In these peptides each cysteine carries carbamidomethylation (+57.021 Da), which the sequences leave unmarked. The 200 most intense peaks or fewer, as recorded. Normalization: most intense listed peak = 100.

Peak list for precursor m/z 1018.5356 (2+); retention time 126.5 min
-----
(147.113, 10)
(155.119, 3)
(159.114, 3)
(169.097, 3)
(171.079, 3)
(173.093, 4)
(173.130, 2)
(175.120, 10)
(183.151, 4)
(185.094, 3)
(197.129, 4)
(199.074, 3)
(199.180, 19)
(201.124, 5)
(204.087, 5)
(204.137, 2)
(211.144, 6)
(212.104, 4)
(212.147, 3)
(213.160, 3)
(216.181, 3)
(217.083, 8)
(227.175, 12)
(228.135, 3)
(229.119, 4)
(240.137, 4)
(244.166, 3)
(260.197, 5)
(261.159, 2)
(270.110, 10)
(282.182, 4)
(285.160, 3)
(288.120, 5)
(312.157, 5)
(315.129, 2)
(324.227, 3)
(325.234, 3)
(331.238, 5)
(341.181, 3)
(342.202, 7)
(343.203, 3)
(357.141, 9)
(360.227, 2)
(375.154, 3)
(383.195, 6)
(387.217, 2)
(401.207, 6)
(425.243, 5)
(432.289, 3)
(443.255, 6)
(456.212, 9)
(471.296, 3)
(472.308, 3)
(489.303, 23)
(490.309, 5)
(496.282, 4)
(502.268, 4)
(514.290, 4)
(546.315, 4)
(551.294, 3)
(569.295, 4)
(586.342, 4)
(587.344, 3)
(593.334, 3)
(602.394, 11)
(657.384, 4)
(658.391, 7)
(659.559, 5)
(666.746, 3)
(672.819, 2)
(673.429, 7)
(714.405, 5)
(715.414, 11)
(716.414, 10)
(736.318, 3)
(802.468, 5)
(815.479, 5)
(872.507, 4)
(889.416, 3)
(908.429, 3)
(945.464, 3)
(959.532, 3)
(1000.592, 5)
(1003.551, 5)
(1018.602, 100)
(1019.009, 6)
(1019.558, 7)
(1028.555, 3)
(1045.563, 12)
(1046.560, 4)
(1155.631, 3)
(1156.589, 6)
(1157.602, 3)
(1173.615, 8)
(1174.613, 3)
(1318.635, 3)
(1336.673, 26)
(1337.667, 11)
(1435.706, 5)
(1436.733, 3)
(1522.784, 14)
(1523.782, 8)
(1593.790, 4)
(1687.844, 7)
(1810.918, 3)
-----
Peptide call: LIDTASVYQNEEAIGTAIK (prob. 99%)
Modifications: none | Chemical formula: C89H146N22O32 | Theoretical neutral mass: 2035.0474 Da | Precursor error: +4.6 ppm | Explained intensity: 44% | Bonds covered: 15 of 18 | Observed mass: 2035.057 Da
Explained peaks: 147.11 y(1), 173.09 int TA, 199.07 int DT-H2O, 199.18 a(2), 201.12 int ID-CO, 217.08 int DT, 227.18 b(2), 229.12 int ID, 260.20 y(2), 270.11 int DTA-H2O, 288.12 int DTA, 331.24 y(3), 342.20 b(3), 343.20 b(3) M+1, 375.15 int DTAS, 401.21 int IDTA, 425.24 b(4)-H2O, 432.29 y(4), 443.26 b(4), 471.30 y(5)-H2O, 489.30 y(5), 490.31 y(5) M+1, 496.28 b(5)-H2O, 514.29 b(5), 602.39 y(6), 673.43 y(7), 802.47 y(8), 1045.56 y(10), 1046.56 y(10) M+1, 1156.59 y(11)-NH3, 1157.60 y(11)-NH3 M+1, 1173.62 y(11), 1174.61 y(11) M+1, 1336.67 y(12), 1337.67 y(12) M+1, 1522.78 y(14), 1523.78 y(14) M+1, 1593.79 y(15), 1687.84 b(16)-H2O

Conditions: The study covers Caenorhabditis elegans and Homo sapiens. Proteolysis: trypsin. MS instrument: Q Exactive HF | fragmentation: HCD.